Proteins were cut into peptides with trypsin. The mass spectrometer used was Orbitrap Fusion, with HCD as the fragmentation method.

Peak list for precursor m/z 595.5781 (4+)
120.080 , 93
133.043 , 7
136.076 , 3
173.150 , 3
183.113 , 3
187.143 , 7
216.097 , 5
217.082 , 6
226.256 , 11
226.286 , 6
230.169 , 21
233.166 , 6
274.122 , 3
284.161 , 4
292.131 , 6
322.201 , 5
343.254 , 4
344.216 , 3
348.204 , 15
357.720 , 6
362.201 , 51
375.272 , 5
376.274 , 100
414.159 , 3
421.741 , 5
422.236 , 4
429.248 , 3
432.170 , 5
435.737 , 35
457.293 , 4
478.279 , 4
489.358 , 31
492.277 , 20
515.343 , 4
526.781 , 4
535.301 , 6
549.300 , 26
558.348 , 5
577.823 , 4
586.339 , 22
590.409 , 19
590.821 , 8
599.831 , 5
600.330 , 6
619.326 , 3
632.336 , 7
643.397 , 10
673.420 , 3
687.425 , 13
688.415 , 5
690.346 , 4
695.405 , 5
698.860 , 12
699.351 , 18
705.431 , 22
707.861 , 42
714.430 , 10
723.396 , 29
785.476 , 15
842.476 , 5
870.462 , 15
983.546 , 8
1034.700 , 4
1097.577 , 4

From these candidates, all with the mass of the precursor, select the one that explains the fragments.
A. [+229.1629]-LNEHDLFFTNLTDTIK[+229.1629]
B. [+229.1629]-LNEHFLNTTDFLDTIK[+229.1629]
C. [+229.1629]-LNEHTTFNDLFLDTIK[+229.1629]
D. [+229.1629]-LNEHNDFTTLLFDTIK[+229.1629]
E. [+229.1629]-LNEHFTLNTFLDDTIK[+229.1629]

B. Matched b and y ion counts: 9 for A, 17 for B, 10 for C, 11 for D and 12 for E.

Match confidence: 0.99
Fragment assignments: 120.080 [Imm-F]; 216.097 [int NT]; 217.082 [int TD]; 230.169 [whole tag]; 343.254 [b1]; 344.216 [y4-H2O^2]; 362.201 [b4^2]; 376.274 [y1]; 432.170 [int NTTD]; 435.737 [b5^2]; 457.293 [b2]; 489.358 [y2]; 492.277 [b6^2]; 549.300 [b7^2]; 558.348 [a3]; 586.339 [b3]; 590.409 [y3]; 590.821 [b8-H2O^2]; 599.831 [b8^2]; 600.330 [b8^2+i]; 687.425 [y4-H2O]; 688.415 [y4-NH3]; 695.405 [a4]; 698.860 [b10-H2O^2]; 699.351 [b10-NH3^2]; 705.431 [y4]; 707.861 [b10^2]; 723.396 [b4]; 870.462 [b5]; 983.546 [b6]; 1097.577 [b7]